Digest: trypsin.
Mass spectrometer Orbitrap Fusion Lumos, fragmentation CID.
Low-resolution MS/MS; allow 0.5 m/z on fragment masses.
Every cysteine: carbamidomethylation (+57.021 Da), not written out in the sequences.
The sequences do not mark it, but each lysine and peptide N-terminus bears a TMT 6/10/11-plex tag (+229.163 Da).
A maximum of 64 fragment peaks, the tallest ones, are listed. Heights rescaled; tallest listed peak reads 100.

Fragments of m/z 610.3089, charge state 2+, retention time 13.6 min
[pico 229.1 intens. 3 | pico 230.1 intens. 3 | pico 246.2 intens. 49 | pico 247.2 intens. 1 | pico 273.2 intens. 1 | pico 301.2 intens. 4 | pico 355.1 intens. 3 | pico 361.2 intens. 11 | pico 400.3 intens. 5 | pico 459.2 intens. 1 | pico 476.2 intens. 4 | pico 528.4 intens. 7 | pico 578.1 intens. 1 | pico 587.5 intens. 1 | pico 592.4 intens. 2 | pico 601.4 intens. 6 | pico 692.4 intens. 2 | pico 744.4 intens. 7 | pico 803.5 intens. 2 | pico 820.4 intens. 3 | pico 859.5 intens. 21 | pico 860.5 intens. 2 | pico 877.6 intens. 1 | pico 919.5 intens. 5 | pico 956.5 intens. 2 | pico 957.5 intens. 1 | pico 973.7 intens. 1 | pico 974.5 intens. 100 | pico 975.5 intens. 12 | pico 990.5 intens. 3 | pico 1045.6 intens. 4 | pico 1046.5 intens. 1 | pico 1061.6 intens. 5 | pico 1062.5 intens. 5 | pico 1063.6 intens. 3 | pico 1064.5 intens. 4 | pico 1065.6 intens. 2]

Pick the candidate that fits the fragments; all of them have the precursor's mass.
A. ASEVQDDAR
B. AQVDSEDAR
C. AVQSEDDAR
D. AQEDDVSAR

Answer: C

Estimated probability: 0.99
Fragment annotation: 246.2 [y2] | 361.2 [y3] | 476.2 [y4] | 692.4 [y6] | 820.4 [y7] | 919.5 [y8] | 301.2 [b1] | 400.3 [b2] | 528.4 [b3] | 744.4 [b5] | 859.5 [b6] | 974.5 [b7] | 1045.6 [b8] | 229.1 [y2-NH3] | 956.5 [b7-H2O] | 601.4 [precursor-H2O 2+] | 860.5 [b6 13C] | 975.5 [b7 13C] | 1046.5 [b8 13C]